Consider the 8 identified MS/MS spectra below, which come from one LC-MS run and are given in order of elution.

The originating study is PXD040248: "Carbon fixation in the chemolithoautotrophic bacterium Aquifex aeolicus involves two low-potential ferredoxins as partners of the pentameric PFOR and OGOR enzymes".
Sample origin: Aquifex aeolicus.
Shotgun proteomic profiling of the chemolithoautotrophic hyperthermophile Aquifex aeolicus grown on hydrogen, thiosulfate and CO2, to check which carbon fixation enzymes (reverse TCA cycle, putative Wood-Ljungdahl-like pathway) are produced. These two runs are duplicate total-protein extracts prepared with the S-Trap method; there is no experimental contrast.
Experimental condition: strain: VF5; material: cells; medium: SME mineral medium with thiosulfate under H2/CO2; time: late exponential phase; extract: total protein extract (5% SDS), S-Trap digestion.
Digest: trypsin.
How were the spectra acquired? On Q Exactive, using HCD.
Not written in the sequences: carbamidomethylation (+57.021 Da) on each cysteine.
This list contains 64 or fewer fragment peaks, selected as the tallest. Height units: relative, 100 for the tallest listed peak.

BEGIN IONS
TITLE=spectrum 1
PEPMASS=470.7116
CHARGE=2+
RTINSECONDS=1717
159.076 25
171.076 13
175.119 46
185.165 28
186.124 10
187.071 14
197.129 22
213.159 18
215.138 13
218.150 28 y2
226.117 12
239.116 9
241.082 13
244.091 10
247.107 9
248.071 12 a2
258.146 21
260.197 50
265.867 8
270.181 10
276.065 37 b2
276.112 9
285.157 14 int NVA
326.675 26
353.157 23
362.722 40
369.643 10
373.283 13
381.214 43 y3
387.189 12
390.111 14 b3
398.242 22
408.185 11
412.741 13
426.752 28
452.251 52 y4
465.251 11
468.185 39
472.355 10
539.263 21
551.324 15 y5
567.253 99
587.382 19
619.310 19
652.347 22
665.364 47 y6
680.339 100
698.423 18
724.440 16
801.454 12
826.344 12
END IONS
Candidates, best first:
1) DCNVAYAK (prob. 99%)
Protein match: Outer membrane efflux protein (aq_699, O66918)

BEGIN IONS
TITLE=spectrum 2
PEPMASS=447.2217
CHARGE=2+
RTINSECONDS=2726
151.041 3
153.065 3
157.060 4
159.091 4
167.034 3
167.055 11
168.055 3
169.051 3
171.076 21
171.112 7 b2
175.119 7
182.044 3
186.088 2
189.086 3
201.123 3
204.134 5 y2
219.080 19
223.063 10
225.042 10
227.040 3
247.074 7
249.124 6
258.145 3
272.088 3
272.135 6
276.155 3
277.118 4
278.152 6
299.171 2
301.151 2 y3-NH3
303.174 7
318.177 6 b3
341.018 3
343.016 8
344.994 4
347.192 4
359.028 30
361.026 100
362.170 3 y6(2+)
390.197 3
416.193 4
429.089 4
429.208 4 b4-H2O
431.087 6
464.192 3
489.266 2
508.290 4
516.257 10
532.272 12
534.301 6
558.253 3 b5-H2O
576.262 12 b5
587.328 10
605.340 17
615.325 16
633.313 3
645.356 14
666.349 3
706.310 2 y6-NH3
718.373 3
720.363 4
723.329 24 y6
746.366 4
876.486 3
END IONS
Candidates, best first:
1) GIFEENGK (prob. 90%)
Protein match: 3-isopropylmalate dehydrogenase (leuB, O66607)

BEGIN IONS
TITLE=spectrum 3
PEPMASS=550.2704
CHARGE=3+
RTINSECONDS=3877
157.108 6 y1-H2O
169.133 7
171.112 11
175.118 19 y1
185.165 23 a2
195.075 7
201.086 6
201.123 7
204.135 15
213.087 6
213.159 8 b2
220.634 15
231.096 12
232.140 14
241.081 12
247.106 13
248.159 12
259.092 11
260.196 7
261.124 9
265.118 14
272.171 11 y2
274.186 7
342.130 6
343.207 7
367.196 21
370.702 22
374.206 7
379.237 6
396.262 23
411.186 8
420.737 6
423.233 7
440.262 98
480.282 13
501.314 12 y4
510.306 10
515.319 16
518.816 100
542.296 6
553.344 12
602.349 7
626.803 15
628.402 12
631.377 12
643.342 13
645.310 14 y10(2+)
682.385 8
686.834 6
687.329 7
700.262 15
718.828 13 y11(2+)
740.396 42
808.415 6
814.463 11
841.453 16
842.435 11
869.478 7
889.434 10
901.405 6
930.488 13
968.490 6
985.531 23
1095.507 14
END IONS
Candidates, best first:
1) VLM(+15.99)CEEEQITKPR (prob. 90%)
Protein match: CRISPR associated protein Cas6 C-terminal domain-containing protein (aq_173, O66560)
Looks chimeric with: IGNGEIGPITK, 2+, precursor 549.81. Ions: b2 at 171.112, y2 at 248.159, y5 at 515.319, y6 at 628.402, y8 at 814.463, y10 at 985.531

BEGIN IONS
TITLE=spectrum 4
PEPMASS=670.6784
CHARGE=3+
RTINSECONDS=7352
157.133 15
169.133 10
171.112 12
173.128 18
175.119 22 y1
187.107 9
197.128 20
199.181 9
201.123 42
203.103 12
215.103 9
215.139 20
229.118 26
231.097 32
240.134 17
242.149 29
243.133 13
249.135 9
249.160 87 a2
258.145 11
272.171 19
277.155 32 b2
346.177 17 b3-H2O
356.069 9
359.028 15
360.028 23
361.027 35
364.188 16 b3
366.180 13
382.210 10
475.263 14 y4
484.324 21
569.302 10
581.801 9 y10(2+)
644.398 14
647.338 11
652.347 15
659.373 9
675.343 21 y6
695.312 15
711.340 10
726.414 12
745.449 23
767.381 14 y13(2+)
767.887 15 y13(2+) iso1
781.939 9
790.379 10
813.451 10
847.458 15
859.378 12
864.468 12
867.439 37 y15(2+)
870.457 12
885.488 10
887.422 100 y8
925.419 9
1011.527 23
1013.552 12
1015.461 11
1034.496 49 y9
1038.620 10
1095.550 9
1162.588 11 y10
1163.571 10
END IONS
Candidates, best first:
1) YLSILEEKFPDAEATQR (prob. 99%)
Protein match: Ancillary SecYEG translocon subunit/Cell division coordinator CpoB TPR domain-containing protein (aq_1247, O67290)

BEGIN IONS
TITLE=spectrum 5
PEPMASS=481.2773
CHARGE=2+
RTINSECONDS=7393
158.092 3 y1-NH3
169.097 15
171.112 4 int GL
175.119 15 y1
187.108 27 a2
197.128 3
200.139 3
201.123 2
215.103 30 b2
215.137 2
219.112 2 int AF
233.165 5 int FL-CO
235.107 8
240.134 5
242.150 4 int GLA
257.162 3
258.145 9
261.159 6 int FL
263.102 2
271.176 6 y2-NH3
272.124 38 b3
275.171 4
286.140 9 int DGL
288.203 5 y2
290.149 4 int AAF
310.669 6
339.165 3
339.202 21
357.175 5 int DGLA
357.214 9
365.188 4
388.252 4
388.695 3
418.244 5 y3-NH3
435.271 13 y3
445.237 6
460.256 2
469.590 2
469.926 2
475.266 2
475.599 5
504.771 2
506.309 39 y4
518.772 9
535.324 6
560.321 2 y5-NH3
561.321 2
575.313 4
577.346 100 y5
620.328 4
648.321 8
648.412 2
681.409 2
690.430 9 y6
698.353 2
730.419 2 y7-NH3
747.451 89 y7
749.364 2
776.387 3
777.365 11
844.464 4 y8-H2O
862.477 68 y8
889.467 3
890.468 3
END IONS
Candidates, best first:
1) VDGLAAFLR (prob. 99%)
Protein match: Uncharacterized protein (aq_199, O66578)

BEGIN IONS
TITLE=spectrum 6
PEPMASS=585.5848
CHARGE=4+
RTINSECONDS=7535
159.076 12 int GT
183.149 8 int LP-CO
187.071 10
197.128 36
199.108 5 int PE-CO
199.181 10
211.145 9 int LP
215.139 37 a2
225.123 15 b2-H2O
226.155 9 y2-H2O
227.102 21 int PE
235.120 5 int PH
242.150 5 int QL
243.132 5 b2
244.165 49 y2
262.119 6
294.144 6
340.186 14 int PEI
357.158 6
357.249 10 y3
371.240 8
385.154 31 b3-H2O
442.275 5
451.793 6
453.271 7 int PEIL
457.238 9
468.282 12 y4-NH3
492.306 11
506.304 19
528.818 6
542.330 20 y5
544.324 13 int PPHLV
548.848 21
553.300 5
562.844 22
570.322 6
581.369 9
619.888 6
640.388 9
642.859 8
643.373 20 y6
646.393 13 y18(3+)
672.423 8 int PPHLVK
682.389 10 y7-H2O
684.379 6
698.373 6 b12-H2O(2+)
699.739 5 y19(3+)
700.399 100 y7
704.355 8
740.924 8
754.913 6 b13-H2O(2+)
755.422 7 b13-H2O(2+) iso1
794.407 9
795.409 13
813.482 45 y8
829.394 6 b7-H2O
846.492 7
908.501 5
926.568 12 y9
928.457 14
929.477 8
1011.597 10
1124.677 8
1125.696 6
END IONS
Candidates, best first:
1) EICPPHLVKPEILIGTGQLPK (prob. 90%)
Protein match: Serine--tRNA ligase (serS, O66647)

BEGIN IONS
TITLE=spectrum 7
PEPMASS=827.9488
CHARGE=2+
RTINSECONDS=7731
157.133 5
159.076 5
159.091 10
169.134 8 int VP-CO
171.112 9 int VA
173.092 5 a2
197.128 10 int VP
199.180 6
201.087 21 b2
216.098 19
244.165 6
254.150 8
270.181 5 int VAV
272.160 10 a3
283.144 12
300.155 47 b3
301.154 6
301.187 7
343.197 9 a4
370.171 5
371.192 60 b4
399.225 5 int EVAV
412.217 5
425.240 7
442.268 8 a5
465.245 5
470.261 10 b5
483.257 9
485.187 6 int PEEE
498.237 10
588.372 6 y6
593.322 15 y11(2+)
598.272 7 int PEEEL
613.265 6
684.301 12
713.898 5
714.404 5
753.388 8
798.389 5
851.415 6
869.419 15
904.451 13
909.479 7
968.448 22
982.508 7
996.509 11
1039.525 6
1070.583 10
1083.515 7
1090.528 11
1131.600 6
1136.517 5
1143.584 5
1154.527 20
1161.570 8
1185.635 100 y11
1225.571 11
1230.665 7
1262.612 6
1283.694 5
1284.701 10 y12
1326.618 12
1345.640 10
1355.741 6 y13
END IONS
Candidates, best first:
1) AEVAVPEEELSLAIGK (prob. 90%)
Protein match: Transcription termination/antitermination protein NusA (nusA, O66618)
Looks chimeric with: SAGLTAWGNIADGM(+15.99)FK, 2+, precursor 827.90. Ions: b2 at 159.076, b3 at 216.098, y4 at 498.237, y5 at 613.265, y6 at 684.301, y9 at 968.448, y10 at 1154.527, y11 at 1225.571, y12 at 1326.618

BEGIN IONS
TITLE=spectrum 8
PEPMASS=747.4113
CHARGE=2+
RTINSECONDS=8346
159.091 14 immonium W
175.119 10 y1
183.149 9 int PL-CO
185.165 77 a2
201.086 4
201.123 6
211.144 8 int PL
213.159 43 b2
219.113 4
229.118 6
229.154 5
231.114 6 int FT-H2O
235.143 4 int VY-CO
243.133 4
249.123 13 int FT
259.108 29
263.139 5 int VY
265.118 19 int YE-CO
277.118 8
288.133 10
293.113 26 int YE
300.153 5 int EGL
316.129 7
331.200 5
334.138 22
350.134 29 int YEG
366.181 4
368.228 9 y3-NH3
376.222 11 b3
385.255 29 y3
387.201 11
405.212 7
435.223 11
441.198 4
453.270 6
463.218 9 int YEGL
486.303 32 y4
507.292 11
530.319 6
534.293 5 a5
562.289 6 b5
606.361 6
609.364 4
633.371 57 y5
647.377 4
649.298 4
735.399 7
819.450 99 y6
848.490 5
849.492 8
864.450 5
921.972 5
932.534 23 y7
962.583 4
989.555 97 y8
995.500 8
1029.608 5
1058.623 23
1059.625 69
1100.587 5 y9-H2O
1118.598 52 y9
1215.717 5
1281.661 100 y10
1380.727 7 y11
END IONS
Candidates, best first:
1) LVYEGLWFTPLR (prob. 99%)
Protein match: Argininosuccinate synthase (argG, O67213)
Looks chimeric with: EFGVPLIEVGVGFK, 2+, precursor 745.92. Ions: b2 at 277.118, b3 at 334.138, y5 at 507.292, y6 at 606.361, y7 at 735.399, y8 at 848.490, y10 at 1058.623